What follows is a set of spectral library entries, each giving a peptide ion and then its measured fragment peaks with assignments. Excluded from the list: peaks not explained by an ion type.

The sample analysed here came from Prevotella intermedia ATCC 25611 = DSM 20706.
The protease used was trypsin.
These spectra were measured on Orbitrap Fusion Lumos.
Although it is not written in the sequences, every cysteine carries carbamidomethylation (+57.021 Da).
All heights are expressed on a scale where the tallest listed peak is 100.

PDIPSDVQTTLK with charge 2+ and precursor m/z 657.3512
129.102,8 y1-H2O
130.086,3 y1-NH3
147.112,6 y1
185.092,15 a2
213.087,100 b2
260.196,3 y2
298.176,2 a3
300.119,2 internal PSD
326.171,14 b3
361.244,2 y3
399.187,3 internal PSDV
462.292,6 y4
494.769,15 y9++
527.246,6 internal PSDVQ
590.349,4 y5
628.289,2 internal PSDVQT
689.418,7 y6
804.445,3 y7
891.476,9 y8
970.515,3 y9-H2O
988.528,71 y9
1101.613,6 y10
1216.639,4 y11
Reliability: confident